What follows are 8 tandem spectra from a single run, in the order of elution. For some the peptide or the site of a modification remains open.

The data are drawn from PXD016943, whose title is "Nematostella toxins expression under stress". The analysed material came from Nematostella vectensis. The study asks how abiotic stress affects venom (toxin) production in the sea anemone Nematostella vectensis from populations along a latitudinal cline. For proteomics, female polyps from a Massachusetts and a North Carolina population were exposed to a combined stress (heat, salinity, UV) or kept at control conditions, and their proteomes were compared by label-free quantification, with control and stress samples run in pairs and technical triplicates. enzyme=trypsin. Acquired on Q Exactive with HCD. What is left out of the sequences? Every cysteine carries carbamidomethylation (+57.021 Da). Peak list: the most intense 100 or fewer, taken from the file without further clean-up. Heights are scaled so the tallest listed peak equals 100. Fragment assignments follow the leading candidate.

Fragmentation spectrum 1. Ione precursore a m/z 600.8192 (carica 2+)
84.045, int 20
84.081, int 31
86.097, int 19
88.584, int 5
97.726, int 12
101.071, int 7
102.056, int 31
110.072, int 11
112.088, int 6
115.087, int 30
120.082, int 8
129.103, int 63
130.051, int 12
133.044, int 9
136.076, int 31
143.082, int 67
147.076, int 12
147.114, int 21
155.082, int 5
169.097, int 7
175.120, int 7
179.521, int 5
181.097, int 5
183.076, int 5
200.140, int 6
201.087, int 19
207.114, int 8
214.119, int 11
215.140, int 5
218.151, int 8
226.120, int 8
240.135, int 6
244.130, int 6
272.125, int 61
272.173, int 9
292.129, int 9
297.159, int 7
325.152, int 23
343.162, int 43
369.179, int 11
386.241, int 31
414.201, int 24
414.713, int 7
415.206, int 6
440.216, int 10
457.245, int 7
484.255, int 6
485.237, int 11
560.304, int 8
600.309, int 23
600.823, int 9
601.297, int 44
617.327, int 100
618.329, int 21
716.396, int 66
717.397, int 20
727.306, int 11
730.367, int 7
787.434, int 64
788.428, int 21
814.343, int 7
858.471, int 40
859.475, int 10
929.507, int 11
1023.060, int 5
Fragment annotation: 147.114 [y1+ +K], 218.151 [y2+ +A], 386.241 [y4+ +PA], 560.304 [y6+ +SS], 617.327 [y7+ +G], 716.396 [y8+ +V], 787.434 [y9+ +A], 858.471 [y10+ +A], 929.507 [y11+ +A], 143.082 [b2+ +AA], 272.125 [b3+ +E], 343.162 [b4+ +A], 414.201 [b5+ +A], 485.237 [b6+ +A], 129.103 [y1-H2O+], 200.140 [y2-H2O+], 325.152 [b4-H2O+], 115.087 [a2+], 244.130 [a3+], 457.245 [a6+], 169.097 [int. PA], 183.076 [int. AE-H2O], 201.087 [int. AE], 214.119 [int. AAA], 240.135 [int. PAA], 84.045 [Imm-E-H2O], 84.081 [Imm-K-NH3], 102.056 [Imm-E], 415.206 [b5+ isotope], 618.329 [y7+ isotope], 717.397 [y8+ isotope], 859.475 [y10+ isotope]
Proposed sequence: AAEAAAVGSSPAAK
How sure: very strong, 99%
Theoretical neutral mass: 1199.6146 Da
Source protein: Cilia- and flagella-associated protein 36 (NEMVEDRAFT_v1g212454, A7SHQ3)
Protein's organism: Nematostella vectensis

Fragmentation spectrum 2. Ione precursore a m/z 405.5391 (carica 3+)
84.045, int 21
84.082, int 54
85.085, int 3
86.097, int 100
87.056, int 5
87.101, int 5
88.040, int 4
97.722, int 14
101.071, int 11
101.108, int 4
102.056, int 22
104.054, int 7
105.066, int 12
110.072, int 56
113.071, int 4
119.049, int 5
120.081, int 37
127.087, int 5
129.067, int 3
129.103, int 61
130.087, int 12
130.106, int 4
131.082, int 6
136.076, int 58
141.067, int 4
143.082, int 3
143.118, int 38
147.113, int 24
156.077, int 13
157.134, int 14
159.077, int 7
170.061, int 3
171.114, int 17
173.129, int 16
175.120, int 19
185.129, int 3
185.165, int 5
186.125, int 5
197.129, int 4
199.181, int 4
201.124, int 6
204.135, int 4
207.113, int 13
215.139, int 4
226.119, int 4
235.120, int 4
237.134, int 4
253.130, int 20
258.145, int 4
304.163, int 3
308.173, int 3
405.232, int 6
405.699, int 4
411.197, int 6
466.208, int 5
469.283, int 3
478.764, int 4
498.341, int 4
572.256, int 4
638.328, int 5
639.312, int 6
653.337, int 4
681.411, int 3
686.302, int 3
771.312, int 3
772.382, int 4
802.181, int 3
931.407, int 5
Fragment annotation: 175.120 [y1+ +R], 304.163 [y2+ +E], 572.256 [y4+ +MH], 686.302 [y5+ +N], 931.407 [y8+ +SGT], 466.208 [y8++], 171.114 [b2+ +VA], 143.118 [a2+], 258.145 [int. LSG], 84.045 [Imm-E-H2O], 86.097 [Imm-L/I], 87.056 [Imm-N], 102.056 [Imm-E], 104.054 [Imm-M], 110.072 [Imm-H], 87.101 [Imm-L/I isotope]
Proposed sequence: VALSGTNMHER
How sure: weak, 60%

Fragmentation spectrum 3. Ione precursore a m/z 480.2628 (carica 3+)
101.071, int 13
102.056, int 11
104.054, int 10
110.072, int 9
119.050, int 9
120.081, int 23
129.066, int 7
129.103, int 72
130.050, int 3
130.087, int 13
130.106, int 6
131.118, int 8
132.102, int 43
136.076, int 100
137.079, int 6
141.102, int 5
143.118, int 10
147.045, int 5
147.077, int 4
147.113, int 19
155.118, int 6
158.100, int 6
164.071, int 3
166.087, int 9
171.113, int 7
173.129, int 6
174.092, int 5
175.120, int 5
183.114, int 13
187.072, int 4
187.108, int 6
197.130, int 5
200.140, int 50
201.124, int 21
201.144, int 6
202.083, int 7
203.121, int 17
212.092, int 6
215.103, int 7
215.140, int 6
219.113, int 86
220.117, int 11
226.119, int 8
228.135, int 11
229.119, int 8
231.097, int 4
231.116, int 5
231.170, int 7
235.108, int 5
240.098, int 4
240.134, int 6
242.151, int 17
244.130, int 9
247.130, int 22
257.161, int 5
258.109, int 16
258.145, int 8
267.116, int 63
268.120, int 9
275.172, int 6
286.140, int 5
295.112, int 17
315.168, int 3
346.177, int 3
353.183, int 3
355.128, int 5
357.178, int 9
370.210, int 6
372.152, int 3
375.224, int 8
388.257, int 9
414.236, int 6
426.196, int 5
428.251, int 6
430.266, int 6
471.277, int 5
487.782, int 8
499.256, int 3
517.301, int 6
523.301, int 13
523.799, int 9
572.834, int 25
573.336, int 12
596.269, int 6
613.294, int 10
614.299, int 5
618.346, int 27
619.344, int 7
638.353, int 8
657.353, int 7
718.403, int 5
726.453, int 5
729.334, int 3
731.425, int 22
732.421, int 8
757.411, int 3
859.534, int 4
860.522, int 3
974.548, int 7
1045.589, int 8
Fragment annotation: 147.113 [y1+ +K], 275.172 [y2+ +Q], 388.257 [y3+ +L], 517.301 [y4+ +E], 618.346 [y5+ +T], 731.425 [y6+ +I], 859.534 [y7+ +K], 430.266 [y7++], 974.548 [y8+ +D], 487.782 [y8++], 1045.589 [y9+ +A], 523.301 [y9++], 572.834 [y10++ +V], 638.353 [y11++ +M], 295.112 [b2+ +YM], 129.103 [y1-H2O+], 130.087 [y1-NH3+], 257.161 [y2-H2O+], 258.145 [y2-NH3+], 267.116 [a2+], 286.140 [int. VAD], 315.168 [int. ADK], 414.236 [int. VADK], 428.251 [int. ADKI], 101.071 [Imm-Q], 102.056 [Imm-E], 104.054 [Imm-M], 136.076 [Imm-Y], 130.106 [y1-H2O+ isotope], 137.079 [Imm-Y isotope], 268.120 [a2+ isotope], 523.799 [y9++ isotope], 573.336 [y10++ isotope], 619.344 [y5+ isotope]
Proposed sequence: YMVADKITELQK
How sure: very strong, 99%
Theoretical neutral mass: 1437.7538 Da
Source protein: Phosphatase PP2A regulatory subunit A/Splicing factor 3B subunit 1-like HEAT repeat domain-containing protein (NEMVEDRAFT_v1g237453, A7SRI7)
Protein's organism: Nematostella vectensis

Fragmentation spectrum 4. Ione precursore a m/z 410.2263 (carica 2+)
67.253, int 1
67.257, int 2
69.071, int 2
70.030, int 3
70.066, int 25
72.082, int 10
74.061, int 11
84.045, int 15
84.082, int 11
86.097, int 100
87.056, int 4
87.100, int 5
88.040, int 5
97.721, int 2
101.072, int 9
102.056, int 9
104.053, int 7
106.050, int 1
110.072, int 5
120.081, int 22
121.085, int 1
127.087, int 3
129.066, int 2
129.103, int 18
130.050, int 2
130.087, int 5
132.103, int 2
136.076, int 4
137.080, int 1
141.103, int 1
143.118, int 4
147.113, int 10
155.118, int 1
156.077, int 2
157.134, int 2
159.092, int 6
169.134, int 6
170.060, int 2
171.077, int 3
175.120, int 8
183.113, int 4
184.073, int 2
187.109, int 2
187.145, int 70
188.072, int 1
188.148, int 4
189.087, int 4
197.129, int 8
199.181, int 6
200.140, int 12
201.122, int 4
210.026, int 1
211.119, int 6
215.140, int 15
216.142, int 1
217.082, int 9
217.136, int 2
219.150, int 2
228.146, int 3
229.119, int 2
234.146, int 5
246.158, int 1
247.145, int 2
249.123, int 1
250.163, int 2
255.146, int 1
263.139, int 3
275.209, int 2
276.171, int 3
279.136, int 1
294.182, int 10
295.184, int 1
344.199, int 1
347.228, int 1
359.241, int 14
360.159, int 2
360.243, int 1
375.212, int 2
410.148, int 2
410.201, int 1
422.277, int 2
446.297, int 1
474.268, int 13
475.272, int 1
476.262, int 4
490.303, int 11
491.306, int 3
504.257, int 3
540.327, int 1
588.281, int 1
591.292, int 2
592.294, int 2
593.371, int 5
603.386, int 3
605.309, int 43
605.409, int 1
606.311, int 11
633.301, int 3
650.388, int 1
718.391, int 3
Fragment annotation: 175.120 [y1+ +R], 246.158 [y2+ +A], 359.241 [y3+ +L], 474.268 [y4+ +D], 605.309 [y5+ +M], 718.391 [y6+ +L], 215.140 [b2+ +TL], 228.146 [y2-H2O+], 588.281 [y5-NH3+], 197.129 [b2-H2O+], 74.061 [a1+], 187.145 [a2+], 201.122 [int. DL-CO], 229.119 [int. DL], 360.159 [int. LMD], 86.097 [Imm-L/I], 88.040 [Imm-D], 104.053 [Imm-M], 87.100 [Imm-L/I isotope], 188.148 [a2+ isotope], 216.142 [b2+ isotope], 360.243 [y3+ isotope], 475.272 [y4+ isotope], 606.311 [y5+ isotope]
Proposed sequence: TLMDLAR
How sure: very strong, 99%
Theoretical neutral mass: 818.4320 Da
Source protein: procollagen-proline 3-dioxygenase (NEMVEDRAFT_v1g182009, A7RU51)
Protein's organism: Nematostella vectensis

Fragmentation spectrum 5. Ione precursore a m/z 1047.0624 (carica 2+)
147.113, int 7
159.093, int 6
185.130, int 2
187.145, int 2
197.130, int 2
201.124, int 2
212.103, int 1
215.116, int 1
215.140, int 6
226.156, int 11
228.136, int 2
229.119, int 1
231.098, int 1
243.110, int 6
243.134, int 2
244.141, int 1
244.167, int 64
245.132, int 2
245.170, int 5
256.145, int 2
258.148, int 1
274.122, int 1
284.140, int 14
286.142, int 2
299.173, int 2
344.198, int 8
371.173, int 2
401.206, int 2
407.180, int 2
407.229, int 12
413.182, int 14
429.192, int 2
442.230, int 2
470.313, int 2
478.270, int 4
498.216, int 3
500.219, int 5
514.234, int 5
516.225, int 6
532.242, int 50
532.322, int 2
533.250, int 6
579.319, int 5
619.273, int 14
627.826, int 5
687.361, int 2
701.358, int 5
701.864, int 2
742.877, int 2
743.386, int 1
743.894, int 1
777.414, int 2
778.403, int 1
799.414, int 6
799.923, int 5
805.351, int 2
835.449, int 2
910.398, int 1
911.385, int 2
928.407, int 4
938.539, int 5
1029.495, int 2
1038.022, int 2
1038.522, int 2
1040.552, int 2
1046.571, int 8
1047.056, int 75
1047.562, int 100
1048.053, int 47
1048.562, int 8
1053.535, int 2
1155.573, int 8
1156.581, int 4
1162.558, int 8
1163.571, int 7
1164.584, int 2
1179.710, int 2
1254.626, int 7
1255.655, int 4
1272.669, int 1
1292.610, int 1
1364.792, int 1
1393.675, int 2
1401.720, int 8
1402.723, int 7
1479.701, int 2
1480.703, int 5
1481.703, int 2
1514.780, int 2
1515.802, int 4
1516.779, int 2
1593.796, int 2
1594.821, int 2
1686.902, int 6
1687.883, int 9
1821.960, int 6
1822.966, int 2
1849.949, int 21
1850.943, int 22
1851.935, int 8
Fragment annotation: 147.113 [y1+ +K], 244.167 [y2+ +P], 407.229 [y3+ +Y], 478.270 [y4+ +A], 579.319 [y5+ +T], 938.539 [y8+ +VFL], 185.130 [b2+ +IA], 299.173 [b3+ +N], 1040.552 [b9+], 1155.573 [b10+ +D], 1254.626 [b11+ +V], 627.826 [b11++], 1401.720 [b12+ +F], 701.358 [b12++], 1514.780 [b13+ +L], 1686.902 [b15+ +TA], 1849.949 [b16+ +Y], 226.156 [y2-H2O+], 799.414 [b14-H2O++], 1821.960 [a16+], 1047.056 [precursor++], 245.170 [y2+ isotope], 701.864 [b12++ isotope], 1047.562 [precursor++ isotope], 1156.581 [b10+ isotope], 1402.723 [b12+ isotope], 1822.966 [a16+ isotope], 1850.943 [b16+ isotope], 1851.935 [b16+ 2nd isotope]
Proposed sequence: IANLELRDDDVFLTAYPK
How sure: very strong, 99%
Theoretical neutral mass: 2092.0841 Da

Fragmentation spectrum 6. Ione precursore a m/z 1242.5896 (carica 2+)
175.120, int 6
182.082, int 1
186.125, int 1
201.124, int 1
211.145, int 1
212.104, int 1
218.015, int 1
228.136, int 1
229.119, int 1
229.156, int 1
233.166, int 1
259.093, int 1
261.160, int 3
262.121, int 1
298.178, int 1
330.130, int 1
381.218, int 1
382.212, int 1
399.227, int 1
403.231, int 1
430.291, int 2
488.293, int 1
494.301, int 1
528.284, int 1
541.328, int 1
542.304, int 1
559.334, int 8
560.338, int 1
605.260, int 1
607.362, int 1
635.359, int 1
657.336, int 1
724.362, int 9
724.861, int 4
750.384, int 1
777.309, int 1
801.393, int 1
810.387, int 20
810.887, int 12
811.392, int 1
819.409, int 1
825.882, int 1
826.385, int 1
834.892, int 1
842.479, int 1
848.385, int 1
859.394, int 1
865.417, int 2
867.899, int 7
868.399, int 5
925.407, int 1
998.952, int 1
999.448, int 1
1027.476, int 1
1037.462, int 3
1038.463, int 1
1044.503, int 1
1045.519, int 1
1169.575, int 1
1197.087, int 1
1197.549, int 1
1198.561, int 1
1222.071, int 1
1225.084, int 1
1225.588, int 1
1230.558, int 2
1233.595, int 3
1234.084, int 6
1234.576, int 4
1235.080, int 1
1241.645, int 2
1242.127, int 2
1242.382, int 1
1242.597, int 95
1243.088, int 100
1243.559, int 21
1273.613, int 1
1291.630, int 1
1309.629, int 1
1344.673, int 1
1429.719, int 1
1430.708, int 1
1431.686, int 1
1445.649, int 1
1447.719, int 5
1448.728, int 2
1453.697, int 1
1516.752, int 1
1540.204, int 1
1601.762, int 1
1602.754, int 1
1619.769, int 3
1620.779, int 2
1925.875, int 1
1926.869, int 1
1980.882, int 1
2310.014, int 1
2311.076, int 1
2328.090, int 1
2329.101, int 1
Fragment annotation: 175.120 [y1+ +R], 430.291 [y3+ +VR], 559.334 [y4+ +E], 1447.719 [y11+], 724.362 [y11++], 1619.769 [y13+ +GD], 810.387 [y13++], 867.899 [y14++ +D], 925.407 [y15++ +D], 998.952 [y16++ +F], 261.160 [b2+ +FL], 488.293 [b4+ +LN], 635.359 [b5+ +F], 750.384 [b6+ +D], 865.417 [b7+ +D], 1037.462 [b9+ +GD], 541.328 [y4-H2O+], 542.304 [y4-NH3+], 657.336 [y5-NH3+], 1044.503 [y8-NH3+], 1429.719 [y11-H2O+], 1601.762 [y13-H2O+], 1602.754 [y13-NH3+], 859.394 [y14-NH3++], 848.385 [b7-NH3+], 233.166 [a2+], 607.362 [a5+], 1233.595 [precursor-H2O++], 1234.084 [precursor-NH3++], 1242.597 [precursor++], 201.124 [int. SI], 228.136 [int. LN], 229.119 [int. LD], 262.121 [int. NF], 560.338 [y4+ isotope], 724.861 [y11++ isotope], 810.887 [y13++ isotope], 811.392 [y13++ 2nd isotope], 868.399 [y14++ isotope], 999.448 [y16++ isotope], 1038.463 [b9+ isotope], 1234.576 [precursor-NH3++ isotope], 1235.080 [precursor-NH3++ 2nd isotope], 1243.088 [precursor++ isotope], 1448.728 [y11+ isotope], 1620.779 [y13+ isotope]
Proposed sequence: FLLNFDDGDSIWCNLDEVRR
How sure: very strong, 99%
Theoretical neutral mass: 2483.1540 Da
Source protein: Tudor domain-containing protein (NEMVEDRAFT_v1g248107, A7SYL7)
Protein's organism: Nematostella vectensis

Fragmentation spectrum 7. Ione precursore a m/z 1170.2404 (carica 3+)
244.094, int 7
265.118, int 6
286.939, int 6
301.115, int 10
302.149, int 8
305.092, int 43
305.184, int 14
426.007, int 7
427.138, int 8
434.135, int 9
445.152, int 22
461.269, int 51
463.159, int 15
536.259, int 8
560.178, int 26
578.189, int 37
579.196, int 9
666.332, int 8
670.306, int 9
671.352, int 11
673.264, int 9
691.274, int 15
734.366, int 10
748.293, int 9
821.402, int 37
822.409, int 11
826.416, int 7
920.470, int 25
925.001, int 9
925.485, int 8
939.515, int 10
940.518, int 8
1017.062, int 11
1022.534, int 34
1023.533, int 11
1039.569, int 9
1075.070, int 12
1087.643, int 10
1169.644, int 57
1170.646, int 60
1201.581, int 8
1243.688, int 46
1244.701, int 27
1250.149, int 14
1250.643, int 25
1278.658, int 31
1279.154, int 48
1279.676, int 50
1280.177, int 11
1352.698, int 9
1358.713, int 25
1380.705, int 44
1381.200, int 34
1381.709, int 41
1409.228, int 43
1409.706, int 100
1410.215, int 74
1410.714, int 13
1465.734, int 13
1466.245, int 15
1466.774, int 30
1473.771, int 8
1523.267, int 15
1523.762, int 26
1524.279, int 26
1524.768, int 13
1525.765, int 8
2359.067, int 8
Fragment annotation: no assignments
Proposed sequence: unidentified

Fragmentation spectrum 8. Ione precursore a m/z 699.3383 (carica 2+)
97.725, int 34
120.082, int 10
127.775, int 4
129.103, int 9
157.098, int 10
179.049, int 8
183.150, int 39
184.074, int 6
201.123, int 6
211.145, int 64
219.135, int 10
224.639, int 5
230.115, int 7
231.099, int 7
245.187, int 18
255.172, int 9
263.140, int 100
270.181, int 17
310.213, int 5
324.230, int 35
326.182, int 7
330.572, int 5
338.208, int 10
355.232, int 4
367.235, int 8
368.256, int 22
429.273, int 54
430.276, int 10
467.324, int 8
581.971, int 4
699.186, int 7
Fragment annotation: no assignments
Proposed sequence: unassigned